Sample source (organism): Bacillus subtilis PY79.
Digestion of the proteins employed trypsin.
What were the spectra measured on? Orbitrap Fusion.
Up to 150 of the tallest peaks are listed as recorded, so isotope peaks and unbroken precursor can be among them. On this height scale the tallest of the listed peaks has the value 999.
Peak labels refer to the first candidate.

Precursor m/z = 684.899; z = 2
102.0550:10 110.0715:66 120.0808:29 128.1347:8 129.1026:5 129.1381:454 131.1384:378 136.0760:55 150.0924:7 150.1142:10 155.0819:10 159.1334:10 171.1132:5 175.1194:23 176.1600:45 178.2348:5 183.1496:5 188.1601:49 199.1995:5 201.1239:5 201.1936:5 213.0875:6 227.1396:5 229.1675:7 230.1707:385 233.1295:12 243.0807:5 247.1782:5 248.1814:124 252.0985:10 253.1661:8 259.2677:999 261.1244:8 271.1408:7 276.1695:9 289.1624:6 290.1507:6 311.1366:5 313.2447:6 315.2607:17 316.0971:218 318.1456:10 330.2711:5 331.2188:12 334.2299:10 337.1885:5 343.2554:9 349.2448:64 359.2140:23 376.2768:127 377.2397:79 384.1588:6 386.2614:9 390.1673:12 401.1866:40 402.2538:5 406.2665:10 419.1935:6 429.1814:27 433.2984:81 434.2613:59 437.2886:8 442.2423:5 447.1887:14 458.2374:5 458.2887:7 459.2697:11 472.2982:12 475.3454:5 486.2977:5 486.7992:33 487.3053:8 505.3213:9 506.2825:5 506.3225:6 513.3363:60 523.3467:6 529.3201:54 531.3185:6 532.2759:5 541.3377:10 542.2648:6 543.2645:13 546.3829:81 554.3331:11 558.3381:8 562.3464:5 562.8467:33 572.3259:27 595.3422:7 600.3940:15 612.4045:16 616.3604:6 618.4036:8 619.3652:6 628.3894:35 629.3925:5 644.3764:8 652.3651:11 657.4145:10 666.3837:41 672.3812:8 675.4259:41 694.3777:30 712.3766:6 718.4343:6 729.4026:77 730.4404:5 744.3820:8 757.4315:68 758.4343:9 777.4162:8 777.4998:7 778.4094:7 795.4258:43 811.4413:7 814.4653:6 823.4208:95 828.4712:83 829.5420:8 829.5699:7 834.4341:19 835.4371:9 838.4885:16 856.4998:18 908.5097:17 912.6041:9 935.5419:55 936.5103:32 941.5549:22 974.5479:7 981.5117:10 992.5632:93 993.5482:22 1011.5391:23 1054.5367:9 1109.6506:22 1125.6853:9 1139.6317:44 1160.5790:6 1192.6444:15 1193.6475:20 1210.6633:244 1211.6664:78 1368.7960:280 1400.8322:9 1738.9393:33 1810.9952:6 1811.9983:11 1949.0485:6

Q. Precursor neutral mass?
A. It is 1367.783 Da, since (m/z − 1.00728) × 2 gives that value.

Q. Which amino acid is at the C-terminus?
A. K = lysine.

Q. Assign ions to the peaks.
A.
mz,ion
376.2768,y(1)
433.2984,y(2)
546.3829,y(3)
675.4259,y(4)
838.4885,y(5)
935.5419,y(6)
992.5632,y(7)
377.2397,b(1)
434.2613,b(2)
531.3185,b(3)
694.3777,b(4)
823.4208,b(5)
936.5103,b(6)
657.4145,y(4)-18
459.2697,y(6)-18(2+)
974.5479,y(7)-18
349.2448,a(1)
406.2665,a(2)
666.3837,a(4)
795.4258,a(5)
908.5097,a(6)
1368.7960,precursor
318.1456,internal-GPY
390.1673,internal-PYE
447.1887,internal-GPYE
102.0550,imm(E)
120.0808,imm(F)
136.0760,imm(Y)
230.1707,tag ion
128.1347,reporter ion
129.1381,reporter ion
131.1384,reporter ion

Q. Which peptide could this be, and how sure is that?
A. (tmt)-FGPYELGK(tmt) (prob. 0.99)

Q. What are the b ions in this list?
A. b1, b2, b3, b4, b5 and b6.

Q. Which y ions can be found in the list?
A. y1, y2, y3, y4, y5, y6 and y7.

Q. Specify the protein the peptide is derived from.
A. Uncharacterized protein YpbG (ypbG, P50733), residues 213 to 220.

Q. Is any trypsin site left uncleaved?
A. None.